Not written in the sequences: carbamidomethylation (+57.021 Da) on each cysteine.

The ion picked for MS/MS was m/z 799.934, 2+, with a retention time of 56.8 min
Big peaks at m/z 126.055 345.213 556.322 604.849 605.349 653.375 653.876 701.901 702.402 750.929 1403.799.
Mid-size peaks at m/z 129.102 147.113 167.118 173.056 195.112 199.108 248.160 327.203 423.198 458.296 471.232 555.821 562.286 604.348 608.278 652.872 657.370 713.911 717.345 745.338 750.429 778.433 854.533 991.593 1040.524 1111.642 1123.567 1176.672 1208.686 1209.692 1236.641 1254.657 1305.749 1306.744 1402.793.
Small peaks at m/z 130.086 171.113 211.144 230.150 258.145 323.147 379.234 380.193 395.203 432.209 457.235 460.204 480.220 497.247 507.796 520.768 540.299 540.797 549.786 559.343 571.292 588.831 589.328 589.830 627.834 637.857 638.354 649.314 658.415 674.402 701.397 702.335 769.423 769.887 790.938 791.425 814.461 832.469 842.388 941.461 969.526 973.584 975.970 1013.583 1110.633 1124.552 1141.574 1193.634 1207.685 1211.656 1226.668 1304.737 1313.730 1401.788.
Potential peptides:
- (+43.01)-EIHGQHPVVTLPTK - more likely than not
Fragment assignments: 147.113 y1; 248.160 y2; 345.213 y3; 458.296 y4; 559.343 y5; 658.415 y6; 854.533 y8; 991.593 y9; 1176.672 y11; 1313.730 y12; 657.370 y12^2; 713.911 y13^2; 173.056 b1; 423.198 b3; 480.220 b4; 608.278 b5; 745.338 b6; 842.388 b7; 941.461 b8; 471.232 b8^2; 1040.524 b9; 520.768 b9^2; 1141.574 b10; 571.292 b10^2; 1254.657 b11; 627.834 b11^2; 129.102 y1-18; 130.086 y1-17; 230.150 y2-18; 327.203 y3-18; 973.584 y9-18; 1123.567 b10-18; 1124.552 b10-17; 562.286 b10-18^2; 1236.641 b11-18; 258.145 a2; 395.203 a3; 717.345 a6; 1226.668 a11; 791.425 precursor-17^2; 323.147 int. HGQ; 460.204 int. HGQH

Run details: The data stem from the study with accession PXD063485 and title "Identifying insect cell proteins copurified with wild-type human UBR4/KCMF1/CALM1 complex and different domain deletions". This sample is of Trichoplusia ni origin. Experimental condition: strain: High Five cells; material: purified recombinant human UBR4/KCMF1/CALM1 complex with copurified insect proteins; extract: HisTrap affinity and size-exclusion purification. The proteins had been digested by trypsin. The peptide ions were fragmented by HCD; the mass spectrometer was Orbitrap Exploris 480.